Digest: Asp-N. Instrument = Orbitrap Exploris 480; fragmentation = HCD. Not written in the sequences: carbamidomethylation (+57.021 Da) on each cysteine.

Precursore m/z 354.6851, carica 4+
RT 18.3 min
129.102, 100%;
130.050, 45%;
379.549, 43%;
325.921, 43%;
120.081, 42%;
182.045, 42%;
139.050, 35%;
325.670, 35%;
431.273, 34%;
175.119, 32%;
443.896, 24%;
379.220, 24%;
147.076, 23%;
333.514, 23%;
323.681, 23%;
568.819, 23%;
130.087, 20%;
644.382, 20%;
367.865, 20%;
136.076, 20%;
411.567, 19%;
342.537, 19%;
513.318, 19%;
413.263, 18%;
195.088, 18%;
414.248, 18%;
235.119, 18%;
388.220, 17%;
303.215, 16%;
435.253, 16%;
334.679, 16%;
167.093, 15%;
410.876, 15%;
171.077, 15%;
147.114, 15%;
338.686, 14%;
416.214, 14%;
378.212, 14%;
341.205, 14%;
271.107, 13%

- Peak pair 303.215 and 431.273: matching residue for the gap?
  The residue mass of glutamine (Q) is 128.059, which matches the gap of 128.058.

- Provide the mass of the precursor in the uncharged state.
  First m/z − 1.00728, then × 4: 1414.711 Da.

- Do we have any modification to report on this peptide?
  Yes, this peptide has oxidation on M2.

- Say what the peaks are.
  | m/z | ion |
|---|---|
| 147.114 | y1+ |
| 303.215 | y2+ |
| 431.273 | y3+ |
| 644.382 | y5+ |
| 435.253 | y7++ |
| 342.537 | y8+++ |
| 129.102 | y1-H2O+ |
| 130.087 | y1-NH3+ |
| 413.263 | y3-H2O+ |
| 414.248 | y3-NH3+ |
| 513.318 | y4-NH3+ |
| 378.212 | y6-NH3++ |
| 568.819 | y9-NH3++ |
| 338.686 | precursor-CH4SO++++ |

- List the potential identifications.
  1) DM(ox)QRPQNVQRK (99%)

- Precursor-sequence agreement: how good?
  Taking 354.6848 as the calculated m/z, the error equals +1.0 ppm.